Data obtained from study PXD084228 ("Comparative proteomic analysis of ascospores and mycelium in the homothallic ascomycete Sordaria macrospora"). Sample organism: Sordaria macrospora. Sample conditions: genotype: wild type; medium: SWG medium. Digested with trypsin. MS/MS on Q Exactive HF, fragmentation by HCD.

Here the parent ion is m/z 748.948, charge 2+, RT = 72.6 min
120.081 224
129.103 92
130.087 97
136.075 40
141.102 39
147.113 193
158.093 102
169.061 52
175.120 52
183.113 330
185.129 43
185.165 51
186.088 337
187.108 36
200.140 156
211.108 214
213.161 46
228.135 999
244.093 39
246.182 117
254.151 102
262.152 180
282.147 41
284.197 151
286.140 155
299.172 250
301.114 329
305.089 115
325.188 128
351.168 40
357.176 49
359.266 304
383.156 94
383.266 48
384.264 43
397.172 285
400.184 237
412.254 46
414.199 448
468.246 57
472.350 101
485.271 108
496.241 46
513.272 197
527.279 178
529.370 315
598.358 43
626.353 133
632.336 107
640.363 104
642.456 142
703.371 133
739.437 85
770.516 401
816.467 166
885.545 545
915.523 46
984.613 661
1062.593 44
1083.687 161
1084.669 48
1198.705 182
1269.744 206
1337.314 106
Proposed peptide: LNADVVDGALGILVK
Posterior probability: 0.90
Modified residues: none | Matched intensity: 74% | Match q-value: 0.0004 | Protein match: Cullin-1 (SMACR_07196, A0A8S8ZRM1) | Location: 637-651 | Precursor neutral mass: 1495.881 Da
Assignments:
m/z 129.103: y1-18
m/z 130.087: y1-17
m/z 147.113: y1
m/z 158.093: NA-28 internal
m/z 185.129: AL internal
m/z 185.165: LV-28 internal
m/z 186.088: NA internal
m/z 200.140: a2
m/z 211.108: b2-17
m/z 213.161: LV internal
m/z 228.135: b2
m/z 244.093: DGA internal
m/z 246.182: y2
m/z 282.147: b3-17
m/z 284.197: LGI internal
m/z 286.140: ADV internal
m/z 299.172: b3
m/z 301.114: NAD internal
m/z 357.176: DGAL internal
m/z 359.266: y3
m/z 383.266: GILV internal
m/z 397.172: b4-17
m/z 400.184: NADV internal
m/z 414.199: b4
m/z 472.350: y4
m/z 485.271: a5
m/z 496.241: b5-17
m/z 513.272: b5
m/z 529.370: y5
m/z 642.456: y6
m/z 770.516: y8
m/z 885.545: y9
m/z 984.613: y10
m/z 1083.687: y11
m/z 1198.705: y12
m/z 1269.744: y13